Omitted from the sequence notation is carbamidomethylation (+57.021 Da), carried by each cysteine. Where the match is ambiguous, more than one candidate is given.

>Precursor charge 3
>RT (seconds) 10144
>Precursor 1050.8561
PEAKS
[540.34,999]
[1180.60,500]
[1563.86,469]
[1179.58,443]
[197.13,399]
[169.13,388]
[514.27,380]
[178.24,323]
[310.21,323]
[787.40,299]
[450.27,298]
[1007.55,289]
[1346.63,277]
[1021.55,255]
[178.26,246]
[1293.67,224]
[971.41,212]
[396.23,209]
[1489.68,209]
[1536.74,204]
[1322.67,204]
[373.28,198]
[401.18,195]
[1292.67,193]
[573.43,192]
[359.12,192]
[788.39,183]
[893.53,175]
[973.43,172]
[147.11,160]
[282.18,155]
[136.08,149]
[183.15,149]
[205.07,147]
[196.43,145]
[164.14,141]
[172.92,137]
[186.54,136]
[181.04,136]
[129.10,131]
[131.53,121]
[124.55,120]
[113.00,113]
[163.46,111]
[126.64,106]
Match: GM(ox)PVLPALNYLDLSDNELGDDASFDVLIK
Estimated confidence: good
Modified residues: oxidation on M2; Molecular formula: C140H220N32O48S; Precursor error: -0.4 ppm; Matched intensity: 26%; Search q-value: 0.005; Source protein: Acidic leucine-rich nuclear phosphoprotein 32-related protein 2 (T19H12.2, O01615); Protein positions: 55-83; Species: Caenorhabditis elegans; Order not fixed by the main ion series: G1-M2, P3-V4, P6-E17, G19-D20, D21-V26
Peaks accounted for: 147.11: y1, 373.28: y3, 1007.55: y9, 1179.58: y11, 1292.67: y12, 205.07: b2, 401.18: b4, 514.27: b5, 129.10: y1-H2O, 450.27: b5-CH4SO, 136.08: imm Y, 1293.67: y12 iso1

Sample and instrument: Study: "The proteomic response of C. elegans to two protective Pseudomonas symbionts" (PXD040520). The sample material stems from Caenorhabditis elegans. Conditions of this sample: material: whole body; genotype: wild type; treatment: Escherichia coli OP50 (control); time: 12 h post L4 (young adult); medium: peptone-free medium plates. The digesting enzyme was trypsin. Mass spectrometer: Orbitrap Fusion Lumos. Fragmentation method: HCD.